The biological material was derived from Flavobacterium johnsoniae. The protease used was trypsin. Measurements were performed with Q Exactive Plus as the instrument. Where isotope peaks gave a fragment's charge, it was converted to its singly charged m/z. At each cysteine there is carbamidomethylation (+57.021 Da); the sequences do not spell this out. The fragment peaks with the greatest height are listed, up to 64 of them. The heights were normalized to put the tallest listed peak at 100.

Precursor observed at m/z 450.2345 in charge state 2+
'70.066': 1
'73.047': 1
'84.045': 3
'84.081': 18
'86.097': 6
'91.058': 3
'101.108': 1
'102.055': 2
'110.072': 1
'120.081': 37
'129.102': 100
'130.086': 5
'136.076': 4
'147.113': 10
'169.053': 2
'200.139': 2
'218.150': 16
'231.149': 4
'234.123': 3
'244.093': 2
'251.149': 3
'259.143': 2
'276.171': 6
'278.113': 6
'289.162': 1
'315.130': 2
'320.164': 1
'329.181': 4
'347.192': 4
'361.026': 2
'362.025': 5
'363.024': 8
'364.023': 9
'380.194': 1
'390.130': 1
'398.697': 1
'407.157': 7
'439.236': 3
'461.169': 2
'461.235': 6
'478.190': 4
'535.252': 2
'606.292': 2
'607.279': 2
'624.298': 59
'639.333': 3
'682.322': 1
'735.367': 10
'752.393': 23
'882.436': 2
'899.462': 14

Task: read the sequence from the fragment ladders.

The precursor ion (m/z 450.2345, charge 2+) has a neutral mass of 898.454 Da.

Starting from water plus a proton (19.018), the y series reads from the C-terminus:
y1 147.113: +128.095 = K
y2 218.150: +71.037 = A
y3 347.192: +129.042 = E
y4 461.235: +114.043 = N
y5 624.298: +163.063 = Y
y6 752.393: +128.095 = K
From the last y ion up to MH+: 147.07 = F

b ladder, read from the N-terminal end, beginning with a proton (1.007):
b2 276.171: +275.164 = a gap that could be F + K
b3 439.236: +163.065 = Y
b5 682.322: +243.086 = a gap that could be D + Q, or E + N, or G + W
The last b ion falls 199.13 short of MH+ minus water, which corresponds to a gap that could be A + K

The assignment is FKYNEAK, and calculation gives its mass as 898.455 Da.

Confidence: 0.99
Peaks accounted for:
- 129.10: y1-H2O
- 624.30: y5
- 120.08: Imm-F
- 752.39: y6
- 84.08: Imm-K-NH3
- 218.15: y2
- 899.46: precursor
- 735.37: y6-NH3
- 147.11: y1
- 407.16: int(YNE)
- 278.11: int(YN)
- 461.24: y4
- 276.17: b2
- 130.09: y1-NH3
- 347.19: y3
- 478.19: int(YNEA)
- 329.18: y3-H2O
- 136.08: Imm-Y
- 84.05: Imm-E-H2O
- 439.24: b3
- 200.14: y2-H2O
- 244.09: int(NE)
- 259.14: b2-NH3
- 535.25: int(KYNE)
- 606.29: y5-H2O
- 315.13: int(NEA)
- 102.06: Imm-E
- 682.32: b5
- 101.11: Imm-K